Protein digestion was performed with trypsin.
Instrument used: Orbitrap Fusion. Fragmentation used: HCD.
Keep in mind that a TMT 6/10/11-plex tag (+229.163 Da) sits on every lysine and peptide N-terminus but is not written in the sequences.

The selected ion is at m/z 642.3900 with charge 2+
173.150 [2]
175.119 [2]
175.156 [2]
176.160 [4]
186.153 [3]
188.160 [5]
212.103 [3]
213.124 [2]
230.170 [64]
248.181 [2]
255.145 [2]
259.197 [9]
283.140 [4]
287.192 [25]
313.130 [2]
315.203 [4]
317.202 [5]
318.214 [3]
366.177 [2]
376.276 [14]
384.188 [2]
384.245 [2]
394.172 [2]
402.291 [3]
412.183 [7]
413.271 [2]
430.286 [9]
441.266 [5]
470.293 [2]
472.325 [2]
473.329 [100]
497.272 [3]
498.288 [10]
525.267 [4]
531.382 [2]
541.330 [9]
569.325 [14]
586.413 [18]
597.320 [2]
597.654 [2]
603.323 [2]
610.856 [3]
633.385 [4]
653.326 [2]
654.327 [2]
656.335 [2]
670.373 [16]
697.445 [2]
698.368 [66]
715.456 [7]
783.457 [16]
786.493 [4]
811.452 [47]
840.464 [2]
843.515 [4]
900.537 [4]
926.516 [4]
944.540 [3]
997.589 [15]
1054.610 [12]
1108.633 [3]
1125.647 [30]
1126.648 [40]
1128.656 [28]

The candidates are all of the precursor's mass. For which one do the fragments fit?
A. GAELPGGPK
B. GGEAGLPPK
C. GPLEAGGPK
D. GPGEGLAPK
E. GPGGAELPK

Candidate E: GPGGAELPK. How many b and y ions match? 5 for A, 5 for B, 7 for C, 9 for D and 15 for E.

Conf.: 99%
Identified fragments: PGG internal 212.103, tag ion 230.170, a1 259.197, PGGA internal 283.140, b1 287.192, y1 376.276, b2 384.245, PGGAE internal 412.183, a3 413.271, b3 441.266, a4 470.293, y2 473.329, b4 498.288, PGGAEL internal 525.267, a5 541.330, b5 569.325, y3 586.413, precursor-H2O^2 633.385, a6 670.373, y4-H2O 697.445, b6 698.368, y4 715.456, a7 783.457, y5 786.493, b7 811.452, y6 843.515, y7 900.537, y8 997.589